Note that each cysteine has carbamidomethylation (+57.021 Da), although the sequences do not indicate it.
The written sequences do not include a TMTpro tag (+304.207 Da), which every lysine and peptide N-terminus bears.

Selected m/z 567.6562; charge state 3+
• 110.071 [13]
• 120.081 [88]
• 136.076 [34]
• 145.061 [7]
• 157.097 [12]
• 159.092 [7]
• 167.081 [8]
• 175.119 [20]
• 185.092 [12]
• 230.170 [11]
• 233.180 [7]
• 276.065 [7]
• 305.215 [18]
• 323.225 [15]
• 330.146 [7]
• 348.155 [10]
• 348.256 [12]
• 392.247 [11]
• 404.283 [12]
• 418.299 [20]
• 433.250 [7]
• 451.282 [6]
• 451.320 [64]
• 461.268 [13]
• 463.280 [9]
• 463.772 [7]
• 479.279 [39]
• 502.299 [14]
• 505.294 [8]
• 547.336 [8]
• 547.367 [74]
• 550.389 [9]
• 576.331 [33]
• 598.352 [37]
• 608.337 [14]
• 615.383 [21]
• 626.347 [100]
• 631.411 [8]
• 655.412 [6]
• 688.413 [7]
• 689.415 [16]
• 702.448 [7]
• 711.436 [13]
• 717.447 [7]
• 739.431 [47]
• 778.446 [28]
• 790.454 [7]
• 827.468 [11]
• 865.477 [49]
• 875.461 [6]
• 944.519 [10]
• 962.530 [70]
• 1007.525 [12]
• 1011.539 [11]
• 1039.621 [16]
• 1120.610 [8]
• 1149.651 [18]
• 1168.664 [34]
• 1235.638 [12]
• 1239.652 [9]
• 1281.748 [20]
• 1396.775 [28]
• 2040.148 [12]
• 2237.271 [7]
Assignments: 175.12 (y1) | 502.30 (y4) | 615.38 (y5) | 778.45 (y6) | 865.48 (y7) | 962.53 (y8) | 392.25 (b1) | 479.28 (b2) | 626.35 (b3) | 739.43 (b4) | 944.52 (y8-18) | 461.27 (b2-18) | 608.34 (b3-18) | 451.28 (a2) | 598.35 (a3) | 711.44 (a4) | 157.10 (PS-28 internal) | 167.08 (PS-18 internal) | 185.09 (PS internal) | 330.15 (PSY-18 internal) | 348.16 (PSY internal) | 120.08 (imm F) | 136.08 (imm Y) | 305.22 (tag ion)
Putative peptide: SSFLPSYIIDVR
P(correct): 0.99
Lower-ranked matches: nothing close
Mods: only the fixed ones | Calculated mass: 1699.9470 Da | Error: -0.1 ppm | Matched intensity: 53% | Backbone bonds with an ion: 9 of 11 | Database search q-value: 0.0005 | Neutral mass: 1699.947 Da | Order not shown by the fragments: I9-V11

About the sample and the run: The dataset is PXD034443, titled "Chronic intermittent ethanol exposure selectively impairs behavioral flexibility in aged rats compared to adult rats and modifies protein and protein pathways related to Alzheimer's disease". The sample comes from Rattus norvegicus. Conditions of this sample: material: hippocampus; time: aged (70 weeks old at start); tmt mix: ethanol gavage and water gavage rats; fraction: 13. Protein cleavage by trypsin. Acquisition was done on Q Exactive HF.